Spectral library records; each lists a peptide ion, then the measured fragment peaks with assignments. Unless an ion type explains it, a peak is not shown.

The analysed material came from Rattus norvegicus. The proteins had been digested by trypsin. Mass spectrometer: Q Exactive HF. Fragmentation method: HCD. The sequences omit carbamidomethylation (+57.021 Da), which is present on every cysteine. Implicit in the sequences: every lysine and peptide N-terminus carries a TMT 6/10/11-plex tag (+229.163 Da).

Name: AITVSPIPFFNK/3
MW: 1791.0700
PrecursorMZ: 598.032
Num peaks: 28
120.081 35 immonium F
183.149 18 int. PI-CO
211.144 4 int. PI
217.134 86 int. PF-CO
230.171 37 tag ion
245.129 46 int. PF
301.207 10 b1
376.276 37 y1
392.196 4 int. PFF
414.293 22 b2
432.745 4 y5-NH3 2+
441.258 30 y5 2+
473.292 4 y2-NH3
487.346 4 a3
490.319 59 y2
515.338 44 b3
586.414 8 a4
596.398 9 b4-H2O
614.410 38 b4
637.390 100 y3
683.430 92 b5-H2O
701.441 92 b5
780.480 8 b6-H2O
784.459 36 y4
798.487 7 b6
864.487 5 y5-NH3
881.511 79 y5
911.579 45 b7
Posterior probability: 99%